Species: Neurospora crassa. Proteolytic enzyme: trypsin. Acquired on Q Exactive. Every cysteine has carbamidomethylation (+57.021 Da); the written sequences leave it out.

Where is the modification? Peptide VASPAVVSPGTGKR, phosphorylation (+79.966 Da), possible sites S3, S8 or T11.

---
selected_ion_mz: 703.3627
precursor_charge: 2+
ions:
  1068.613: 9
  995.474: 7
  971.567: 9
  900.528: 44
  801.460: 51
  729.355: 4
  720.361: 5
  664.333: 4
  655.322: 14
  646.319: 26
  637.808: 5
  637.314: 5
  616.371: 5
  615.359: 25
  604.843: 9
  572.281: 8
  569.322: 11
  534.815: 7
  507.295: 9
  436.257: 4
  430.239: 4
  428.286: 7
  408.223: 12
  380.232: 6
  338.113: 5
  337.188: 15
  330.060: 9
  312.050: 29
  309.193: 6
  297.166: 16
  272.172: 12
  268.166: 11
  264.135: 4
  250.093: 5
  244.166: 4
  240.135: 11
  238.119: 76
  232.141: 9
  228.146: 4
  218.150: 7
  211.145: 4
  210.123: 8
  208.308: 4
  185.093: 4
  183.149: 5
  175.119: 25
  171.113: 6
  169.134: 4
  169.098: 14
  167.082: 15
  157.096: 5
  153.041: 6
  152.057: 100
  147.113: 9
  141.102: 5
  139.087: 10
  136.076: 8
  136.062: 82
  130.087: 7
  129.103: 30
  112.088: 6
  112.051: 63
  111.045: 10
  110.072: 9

The modified residue is S3: VAS(+79.97)PAVVSPGTGKR. Placement on S3 fits y(8) at 801.460, y(9) at 900.528 and y(11) at 1068.613; placement on S8 does not. Ion(s) y(6) at 615.359, y(8) at 801.460 and y(9) at 900.528: match for S3, no match for T11.

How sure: 0.99
What each peak is: 175.12 [y(1) +R], 615.36 [y(6)], 801.46 [y(8) +VS], 900.53 [y(9) +V], 971.57 [y(10) +A], 1068.61 [y(11) +P], 534.82 [y(11)++], 171.11 [b(2) +VA], 338.11 [b(3) +S(+79.97)], 569.32 [y(12)-H3PO4++], 604.84 [y(13)-H3PO4++], 240.14 [b(3)-H3PO4], 337.19 [b(4)-H3PO4], 408.22 [b(5)-H3PO4], 507.30 [b(6)-H3PO4], 268.17 [int. PAV], 112.09 [imm(R-NH3)]